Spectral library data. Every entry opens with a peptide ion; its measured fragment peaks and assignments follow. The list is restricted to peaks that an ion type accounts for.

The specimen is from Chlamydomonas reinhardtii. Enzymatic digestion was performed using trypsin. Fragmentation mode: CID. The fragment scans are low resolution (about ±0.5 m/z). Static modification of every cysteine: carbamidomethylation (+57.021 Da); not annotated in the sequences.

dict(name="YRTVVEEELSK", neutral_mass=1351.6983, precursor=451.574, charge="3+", msms={734.29: (100, "y6"), 520.31: (95, "b4"), 417.48: (74, "y7²⁺"), 439.17: (60, "b7²⁺"), 310.32: (60, "b5²⁺"), 605.31: (57, "y5"), 619.34: (54, "b5"), 735.29: (46, "y6 iso1"), 374.75: (41, "b6²⁺"), 367.89: (35, "y6²⁺"), 476.33: (33, "y4"), 521.31: (32, "b4 iso1"), 620.32: (29, "b5 iso1"), 606.27: (27, "y5 iso1"), 234.27: (16, "y2"), 347.29: (14, "y3")})
Certainty: almost certain

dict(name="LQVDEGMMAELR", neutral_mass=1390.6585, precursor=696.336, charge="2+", msms={1150.53: (100, "y10"), 1051.47: (52, "y9"), 1151.51: (47, "y10 iso1"), 687.13: (42, "prec-H2O²⁺"), 807.40: (41, "y7"), 619.49: (32, "y5"), 936.46: (24, "y8"), 1052.43: (21, "y9 iso1"), 808.47: (21, "y7 iso1"), 488.38: (18, "y4"), 242.26: (18, "b2"), 750.40: (15, "y6"), 625.32: (14, "b6-NH3"), 417.35: (12, "y3"), 585.38: (12, "b5"), 937.58: (12, "y8 iso1"), 620.43: (11, "y5 iso1"), 904.47: (11, "b8"), 288.32: (10, "y2"), 773.42: (10, "b7"), 975.46: (9, "b9")})
Certainty: almost certain